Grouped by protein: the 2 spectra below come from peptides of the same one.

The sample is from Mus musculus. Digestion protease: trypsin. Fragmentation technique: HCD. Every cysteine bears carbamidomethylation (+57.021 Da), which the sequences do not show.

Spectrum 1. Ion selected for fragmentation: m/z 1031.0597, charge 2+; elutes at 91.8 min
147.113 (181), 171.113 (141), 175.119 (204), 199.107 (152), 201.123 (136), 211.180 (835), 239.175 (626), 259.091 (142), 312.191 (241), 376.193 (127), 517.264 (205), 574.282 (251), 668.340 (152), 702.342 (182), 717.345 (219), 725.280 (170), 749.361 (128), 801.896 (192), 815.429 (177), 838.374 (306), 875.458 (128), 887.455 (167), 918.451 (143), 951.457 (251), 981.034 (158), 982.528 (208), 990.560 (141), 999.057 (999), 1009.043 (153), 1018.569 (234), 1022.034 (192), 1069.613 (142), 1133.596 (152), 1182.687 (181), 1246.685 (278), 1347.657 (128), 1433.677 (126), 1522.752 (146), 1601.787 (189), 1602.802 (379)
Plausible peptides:
  TPLFDQIIDM[Oxidation]LRVEQVK: 99%
Assigned peaks:
y(1) +K 147.11
y(8) 1018.57
y(9) +D 1133.60
y(10) +I 1246.69
y(14) 2+ 875.46
b(2) +TP 199.11
b(3) +L 312.19
b(5) +FD 574.28
b(6) +Q 702.34
b(7) +I 815.43
y(10)-CH4SO 1182.69
a(2) 171.11
precursor-CH4SO 2+ 999.06

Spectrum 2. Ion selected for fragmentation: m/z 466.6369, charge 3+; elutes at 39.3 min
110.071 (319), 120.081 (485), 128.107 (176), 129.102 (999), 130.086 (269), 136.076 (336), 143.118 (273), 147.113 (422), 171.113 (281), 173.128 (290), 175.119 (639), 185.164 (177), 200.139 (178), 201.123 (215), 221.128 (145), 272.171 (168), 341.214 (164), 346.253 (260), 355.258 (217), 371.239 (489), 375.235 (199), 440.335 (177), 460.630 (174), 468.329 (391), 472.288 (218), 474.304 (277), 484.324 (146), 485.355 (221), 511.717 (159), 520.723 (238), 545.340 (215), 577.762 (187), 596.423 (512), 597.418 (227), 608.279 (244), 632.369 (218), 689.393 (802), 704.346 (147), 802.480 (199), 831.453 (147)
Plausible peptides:
  RIVVKLGSAVVTR: 99%
Assigned peaks:
y(1) +R 175.12
y(3) +VT 375.24
y(4) +V 474.30
y(5) +A 545.34
y(6) +S 632.37
y(7) +G 689.39
y(8) +L 802.48
b(4) 468.33
b(5) +K 596.42
b(6) 2+ +L 355.26
b(6)-H2O 2+ 346.25
a(4) 440.34
precursor-H2O 3+ 460.63

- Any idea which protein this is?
  Delta-1-pyrroline-5-carboxylate synthase (Aldh18a1, Q9Z110).

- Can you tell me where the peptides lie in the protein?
  RIVVKLGSAVVTR (72-84), TPLFDQIIDMLRVEQVK (627-643).

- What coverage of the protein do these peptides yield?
  4% coverage, from 30 of 795 residues.